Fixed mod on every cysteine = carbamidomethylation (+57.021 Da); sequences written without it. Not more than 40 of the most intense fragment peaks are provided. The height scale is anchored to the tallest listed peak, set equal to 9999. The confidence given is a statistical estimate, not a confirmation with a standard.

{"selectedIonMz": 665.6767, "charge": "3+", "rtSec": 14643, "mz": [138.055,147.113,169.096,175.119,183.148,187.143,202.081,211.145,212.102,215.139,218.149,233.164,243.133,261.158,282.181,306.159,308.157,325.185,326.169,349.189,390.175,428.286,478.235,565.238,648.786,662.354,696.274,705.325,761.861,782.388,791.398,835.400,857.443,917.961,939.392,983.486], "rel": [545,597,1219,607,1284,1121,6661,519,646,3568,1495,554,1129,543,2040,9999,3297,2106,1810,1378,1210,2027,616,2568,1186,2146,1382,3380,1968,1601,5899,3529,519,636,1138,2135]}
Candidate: FNQIGSLTETLEAIQ[Deamidated]MAK - 0.90
Molecular formula: C87H143N21O30S
Error: +2.6 ppm
Matched intensity: 18%
Bonds covered: 7 of 17
From protein: Enolase (eno, Q88MF9)
Location: 342-359
Annotation:
ion	m/z
y7	791.40
y6	662.35
y2	218.15
y3	349.19
b3	390.18
y4	478.24
y1	147.11

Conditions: The sample under study is from Pseudomonas putida KT2440. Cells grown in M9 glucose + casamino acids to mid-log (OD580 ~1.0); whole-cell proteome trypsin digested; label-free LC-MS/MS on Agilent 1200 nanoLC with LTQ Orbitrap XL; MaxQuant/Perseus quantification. Recorded for this sample: strain: PaW85 (KT2440 isogenic); material: whole cells; genotype: wild type; medium: M9 glucose + casamino acids; time: mid-log phase. Protease for the digest: trypsin. Instrument = LTQ Orbitrap XL.